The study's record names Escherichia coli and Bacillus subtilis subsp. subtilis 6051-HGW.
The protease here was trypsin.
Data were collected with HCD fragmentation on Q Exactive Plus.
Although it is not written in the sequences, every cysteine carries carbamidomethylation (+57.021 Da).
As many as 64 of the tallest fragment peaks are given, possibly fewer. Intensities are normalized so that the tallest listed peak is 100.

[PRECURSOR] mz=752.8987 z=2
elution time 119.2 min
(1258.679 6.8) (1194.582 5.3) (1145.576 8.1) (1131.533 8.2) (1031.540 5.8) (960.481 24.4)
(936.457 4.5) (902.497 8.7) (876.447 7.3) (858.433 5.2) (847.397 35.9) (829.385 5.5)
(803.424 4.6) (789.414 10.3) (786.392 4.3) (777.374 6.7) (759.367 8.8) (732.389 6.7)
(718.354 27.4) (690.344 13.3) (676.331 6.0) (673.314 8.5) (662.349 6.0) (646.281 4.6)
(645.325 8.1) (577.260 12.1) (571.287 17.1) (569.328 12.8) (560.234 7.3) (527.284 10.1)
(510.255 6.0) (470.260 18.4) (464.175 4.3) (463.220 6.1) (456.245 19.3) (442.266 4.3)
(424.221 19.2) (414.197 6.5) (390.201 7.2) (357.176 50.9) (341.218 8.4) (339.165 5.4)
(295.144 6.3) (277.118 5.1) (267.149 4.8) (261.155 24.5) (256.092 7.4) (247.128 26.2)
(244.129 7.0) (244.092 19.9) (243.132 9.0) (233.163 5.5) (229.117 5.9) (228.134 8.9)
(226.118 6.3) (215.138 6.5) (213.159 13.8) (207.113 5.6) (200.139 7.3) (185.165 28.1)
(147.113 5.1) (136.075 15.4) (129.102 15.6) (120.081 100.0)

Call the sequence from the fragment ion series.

Precursor m/z = 752.8987, charge = 2+, neutral mass = 1503.783 Da.

b series, N-terminal end first, starting from the mass of a proton (1.007):
b2 229.117: +228.110 = a gap, perhaps D + L/I, or E + V, or M + P
b3 357.176: +128.059 = Q
b4 470.260: +113.084 = L/I
b5 569.328: +99.068 = V
b6 732.389: +163.061 = Y
b7 789.414: +57.025 = G
b8 902.497: +113.083 = L/I
b9 1031.540: +129.043 = E
b10 1145.576: +114.036 = N
b11 1258.679: +113.103 = L/I
Interval from the last b ion to the full peptide (MH+ less H2O): 228.10 = a gap, perhaps D + L/I, or E + V, or M + P, or N + N

What the steps support is {228.110}QLVYGLENL{228.10}; they leave the rest open. L stands for leucine or isoleucine, which have the same mass.

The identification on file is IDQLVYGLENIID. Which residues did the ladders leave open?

228.110 = ID (calculated 228.111)
228.10 = ID (calculated 228.111)
The whole peptide comes to 1503.782 Da, against 1503.783 measured.

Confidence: 99%
Assigned peaks: {"imm. Y": 136.08, "b2": 229.12, "y2": 247.13, "b3-H2O": 339.17, "internal QLV": 341.22, "b3": 357.18, "internal GLEN": 414.20, "a4": 442.27, "y4-H2O": 456.25, "internal YGLE": 463.22, "b4": 470.26, "b5": 569.33, "b6": 732.39, "b7": 789.41, "b8": 902.50, "y8": 936.46, "b9": 1031.54, "b10": 1145.58, "b11": 1258.68}
Probable second peptide in the scan: VIGYQDTVADSFIEFFYNK (3+, m/z 752.70): y1 147.11, b2 213.16, y2 261.16, y3 424.22, y4 571.29, b6 676.33, y5 718.35, b7 777.37, y6 847.40, b8 876.45, y7 960.48, y9 1194.58